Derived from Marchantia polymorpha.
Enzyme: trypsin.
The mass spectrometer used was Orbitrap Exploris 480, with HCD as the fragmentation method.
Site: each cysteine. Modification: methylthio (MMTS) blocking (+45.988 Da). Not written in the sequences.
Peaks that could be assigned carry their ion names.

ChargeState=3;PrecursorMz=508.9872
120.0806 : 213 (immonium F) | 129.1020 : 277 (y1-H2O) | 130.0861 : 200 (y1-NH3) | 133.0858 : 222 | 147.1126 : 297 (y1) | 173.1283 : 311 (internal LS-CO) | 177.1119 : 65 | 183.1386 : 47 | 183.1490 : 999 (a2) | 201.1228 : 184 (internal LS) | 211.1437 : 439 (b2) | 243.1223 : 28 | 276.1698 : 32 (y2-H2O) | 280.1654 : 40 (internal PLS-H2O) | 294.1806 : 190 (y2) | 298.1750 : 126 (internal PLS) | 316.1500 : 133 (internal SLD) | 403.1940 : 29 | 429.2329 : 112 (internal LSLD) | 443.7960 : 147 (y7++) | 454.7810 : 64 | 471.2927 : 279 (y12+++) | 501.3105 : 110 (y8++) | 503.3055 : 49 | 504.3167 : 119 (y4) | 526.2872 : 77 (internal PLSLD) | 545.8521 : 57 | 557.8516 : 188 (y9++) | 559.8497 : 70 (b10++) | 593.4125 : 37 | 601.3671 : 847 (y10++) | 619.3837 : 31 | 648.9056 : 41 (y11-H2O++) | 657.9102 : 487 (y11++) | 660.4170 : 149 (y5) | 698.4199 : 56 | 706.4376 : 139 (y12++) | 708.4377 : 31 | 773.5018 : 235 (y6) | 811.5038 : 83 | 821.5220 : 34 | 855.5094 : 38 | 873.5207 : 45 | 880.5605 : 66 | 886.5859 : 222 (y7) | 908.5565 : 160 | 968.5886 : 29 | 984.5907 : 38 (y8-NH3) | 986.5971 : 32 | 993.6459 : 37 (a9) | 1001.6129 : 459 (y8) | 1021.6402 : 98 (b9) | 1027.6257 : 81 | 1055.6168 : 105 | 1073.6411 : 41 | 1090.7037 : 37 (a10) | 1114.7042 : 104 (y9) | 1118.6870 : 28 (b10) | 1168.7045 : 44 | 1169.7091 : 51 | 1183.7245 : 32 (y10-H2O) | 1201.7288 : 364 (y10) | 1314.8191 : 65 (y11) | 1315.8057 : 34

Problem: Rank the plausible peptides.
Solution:
#1 LPLSLDLLRPIFK (prob. 99%)